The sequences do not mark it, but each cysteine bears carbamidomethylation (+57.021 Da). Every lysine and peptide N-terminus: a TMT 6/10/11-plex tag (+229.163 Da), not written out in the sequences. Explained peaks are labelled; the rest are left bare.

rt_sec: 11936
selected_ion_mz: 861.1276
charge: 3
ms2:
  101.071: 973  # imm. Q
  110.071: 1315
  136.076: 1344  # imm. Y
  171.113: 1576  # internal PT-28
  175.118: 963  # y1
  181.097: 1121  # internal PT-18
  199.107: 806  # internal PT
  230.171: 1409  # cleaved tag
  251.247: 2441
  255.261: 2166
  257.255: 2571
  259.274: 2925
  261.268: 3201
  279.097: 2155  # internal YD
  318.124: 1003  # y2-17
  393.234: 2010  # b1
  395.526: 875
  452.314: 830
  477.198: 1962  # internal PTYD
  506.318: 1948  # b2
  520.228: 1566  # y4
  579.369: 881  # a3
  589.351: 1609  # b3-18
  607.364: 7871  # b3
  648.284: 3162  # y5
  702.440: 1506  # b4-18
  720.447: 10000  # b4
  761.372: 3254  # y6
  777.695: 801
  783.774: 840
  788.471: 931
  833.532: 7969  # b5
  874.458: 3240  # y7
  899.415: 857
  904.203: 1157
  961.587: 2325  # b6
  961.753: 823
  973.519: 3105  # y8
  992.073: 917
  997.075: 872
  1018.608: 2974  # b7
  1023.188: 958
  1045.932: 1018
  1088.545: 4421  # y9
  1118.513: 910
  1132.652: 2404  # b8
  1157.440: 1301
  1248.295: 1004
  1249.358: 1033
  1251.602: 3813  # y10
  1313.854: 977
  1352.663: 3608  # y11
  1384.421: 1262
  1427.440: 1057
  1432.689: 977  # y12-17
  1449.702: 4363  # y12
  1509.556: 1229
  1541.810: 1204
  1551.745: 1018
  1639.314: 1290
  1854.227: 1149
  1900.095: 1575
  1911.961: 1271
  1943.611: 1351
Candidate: YLTILQGNPTYDVLIQANCR [high]
Modified residues: only the fixed ones
Elemental formula: C112[13C]4H186N29[15N]O34S
Precursor mass error: +1.4 ppm
Share of listed intensity explained: 67%
Source protein: DUF19 domain-containing protein (MGAL_10B091077, A0A8B6C044)
Protein's organism: Mytilus galloprovincialis
Precursor neutral mass: 2580.361 Da
Residues the ladder does not order: A17-C19

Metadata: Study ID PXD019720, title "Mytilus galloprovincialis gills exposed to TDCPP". Derived from Mytilus galloprovincialis. Enzyme: trypsin. The data come from LTQ Orbitrap Elite.